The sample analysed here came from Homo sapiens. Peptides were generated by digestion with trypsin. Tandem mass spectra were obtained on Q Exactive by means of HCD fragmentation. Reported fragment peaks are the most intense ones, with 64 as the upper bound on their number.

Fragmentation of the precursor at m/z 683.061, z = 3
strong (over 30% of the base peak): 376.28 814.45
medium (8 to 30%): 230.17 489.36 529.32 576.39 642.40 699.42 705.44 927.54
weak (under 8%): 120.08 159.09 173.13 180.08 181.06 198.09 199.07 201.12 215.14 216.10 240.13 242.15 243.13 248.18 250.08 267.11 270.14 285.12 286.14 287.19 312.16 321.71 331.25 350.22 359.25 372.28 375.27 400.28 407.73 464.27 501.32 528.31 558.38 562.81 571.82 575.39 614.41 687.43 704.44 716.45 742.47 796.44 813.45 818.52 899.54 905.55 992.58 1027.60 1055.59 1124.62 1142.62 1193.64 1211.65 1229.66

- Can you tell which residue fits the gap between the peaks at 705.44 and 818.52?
  The separation is 113.08, consistent with leucine or isoleucine (L/I) at residue mass 113.08.

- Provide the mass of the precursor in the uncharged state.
  Result 2046.161 Da; calc: (m/z − 1.00728) × 3.

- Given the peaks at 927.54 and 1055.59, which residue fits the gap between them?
  Here the gap is 128.05, a match for glutamine (Q) with its residue mass of 128.06.

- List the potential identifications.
  [TMT6plex]-GIELGDIQSSIESIK[TMT6plex] (confidence 99%)

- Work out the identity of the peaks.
  173.13: internal-SI-28, 198.09: internal-QS-18, 201.12: internal-SI, 215.14: internal-IE-28, 216.10: internal-QS, 230.17: cleaved tag, 242.15: internal-IQ, 243.13: internal-IE, 286.14: internal-LGD, 287.19: b1, 359.25: y1-17, 372.28: a2, 376.28: y1, 400.28: b2, 489.36: y2, 501.32: a3, 529.32: b3, 558.38: y3-18, 576.39: y3, 614.41: a4, 642.40: b4, 687.43: y4-18, 699.42: b5, 705.44: y4, 796.44: b6-18, 814.45: b6, 818.52: y5, 899.54: a7, 905.55: y6, 927.54: b7, 992.58: y7, 1027.60: a8, 1055.59: b8, 1124.62: b9-18, 1142.62: b9, 1211.65: b10-18, 1229.66: b10

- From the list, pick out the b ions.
  b1, b2, b3, b4, b5, b6, b7, b8, b9 and b10.